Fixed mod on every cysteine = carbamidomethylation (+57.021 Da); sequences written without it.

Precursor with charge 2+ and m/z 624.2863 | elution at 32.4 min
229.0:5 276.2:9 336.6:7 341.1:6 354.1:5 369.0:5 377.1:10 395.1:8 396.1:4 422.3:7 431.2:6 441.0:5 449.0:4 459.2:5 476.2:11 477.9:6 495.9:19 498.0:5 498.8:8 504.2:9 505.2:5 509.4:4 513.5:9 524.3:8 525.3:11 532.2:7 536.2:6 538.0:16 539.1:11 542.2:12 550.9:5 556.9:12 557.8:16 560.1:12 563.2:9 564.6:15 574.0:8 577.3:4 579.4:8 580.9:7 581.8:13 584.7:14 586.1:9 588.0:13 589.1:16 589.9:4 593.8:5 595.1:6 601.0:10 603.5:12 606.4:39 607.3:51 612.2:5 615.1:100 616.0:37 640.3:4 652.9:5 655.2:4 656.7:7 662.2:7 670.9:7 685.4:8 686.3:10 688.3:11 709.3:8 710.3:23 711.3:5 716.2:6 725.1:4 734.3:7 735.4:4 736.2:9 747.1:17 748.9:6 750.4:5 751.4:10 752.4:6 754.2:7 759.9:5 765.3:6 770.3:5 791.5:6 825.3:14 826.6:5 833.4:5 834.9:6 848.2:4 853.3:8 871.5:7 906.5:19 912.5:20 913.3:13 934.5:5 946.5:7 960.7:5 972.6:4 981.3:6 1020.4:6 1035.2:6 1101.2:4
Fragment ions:
mz,ion
276.2,y2+
377.1,y3+
476.2,y4+
563.2,y5+
710.3,y6+
825.3,y7+
912.5,y8+
525.3,y9++
538.0,b5+
459.2,y4-NH3+
754.2,b7-H2O+
853.3,b8-H2O+
395.1,a4+
615.1,p-H2O++
711.3,y6+ 13C
913.3,y8+ 13C
Peptide call: (pyro)-QSHSDFSVTTR
How sure: 0.99
Other candidates: n/a
Chemical formula: C52H78N16O20; Monoisotopic mass: 1246.5578 Da; Precursor mass error: +0.2 ppm; Explained intensity: 26%; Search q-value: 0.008; Measured neutral mass: 1246.558 Da; Residues whose order the peaks leave open: Q1-S2, T10-R11

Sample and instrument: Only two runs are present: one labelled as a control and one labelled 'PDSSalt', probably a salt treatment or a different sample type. Digestion protease: trypsin. MS2 fragmentation method: CID. Fragment masses are of low resolution, good to about 0.5 m/z.